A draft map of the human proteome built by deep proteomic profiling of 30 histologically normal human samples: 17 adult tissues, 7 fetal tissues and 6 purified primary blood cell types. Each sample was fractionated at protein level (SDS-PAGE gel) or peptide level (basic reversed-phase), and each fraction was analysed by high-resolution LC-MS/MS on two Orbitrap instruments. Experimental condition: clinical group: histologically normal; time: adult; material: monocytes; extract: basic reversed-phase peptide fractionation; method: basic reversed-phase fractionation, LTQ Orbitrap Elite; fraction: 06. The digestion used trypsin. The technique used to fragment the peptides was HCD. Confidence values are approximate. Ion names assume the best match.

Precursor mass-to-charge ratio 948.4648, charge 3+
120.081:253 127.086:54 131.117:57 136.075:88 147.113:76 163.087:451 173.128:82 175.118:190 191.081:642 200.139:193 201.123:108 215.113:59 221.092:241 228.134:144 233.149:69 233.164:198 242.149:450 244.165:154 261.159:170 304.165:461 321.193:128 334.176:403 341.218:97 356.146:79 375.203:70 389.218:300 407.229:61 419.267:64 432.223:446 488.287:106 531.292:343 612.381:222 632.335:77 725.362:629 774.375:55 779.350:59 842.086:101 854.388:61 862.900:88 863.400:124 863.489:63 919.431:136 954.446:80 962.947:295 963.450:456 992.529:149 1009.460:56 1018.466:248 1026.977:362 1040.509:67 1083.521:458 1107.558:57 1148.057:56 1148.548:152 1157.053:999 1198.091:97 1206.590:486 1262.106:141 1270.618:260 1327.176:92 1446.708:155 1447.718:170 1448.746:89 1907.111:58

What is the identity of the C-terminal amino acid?
That is arginine (R).

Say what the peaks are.
m/z 175.118: y1
m/z 612.381: y5
m/z 863.489: y7
m/z 992.529: y8
m/z 1107.558: y9
m/z 632.335: y10^2
m/z 725.362: y12^2
m/z 862.900: y14^2
m/z 919.431: y15^2
m/z 962.947: y16^2
m/z 1026.977: y17^2
m/z 1083.521: y18^2
m/z 1157.053: y19^2
m/z 1206.590: y20^2
m/z 1270.618: y21^2
m/z 191.081: b1
m/z 304.165: b2
m/z 432.223: b3
m/z 531.292: b4
m/z 1018.466: y17-17^2
m/z 1148.057: y19-18^2
m/z 1148.548: y19-17^2
m/z 1262.106: y21-17^2
m/z 163.087: a1
m/z 173.128: int(SI-28)
m/z 200.139: int(QV-28)
m/z 201.123: int(SI)
m/z 228.134: int(QV)
m/z 233.164: int(FL-28)
m/z 242.149: int(IQ)
m/z 261.159: int(FL)
m/z 341.218: int(IQV)
m/z 375.203: int(QVF)
m/z 389.218: int(FLQ)
m/z 488.287: int(IQVF)
m/z 120.081: immonium F
m/z 863.400: y14^2 M+1
m/z 963.450: y16^2 M+1

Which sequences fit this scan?
- (carb)-FIQVFLQSIC(cam)DGERDENHPNLIR (99%)

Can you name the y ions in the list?
y1, y5, y7, y8, y9, y10, y12, y14, y15, y16, y17, y18, y19, y20 and y21.

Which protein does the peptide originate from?
Glycolipid transfer protein (GLTP, Q9NZD2), residues 103 to 125.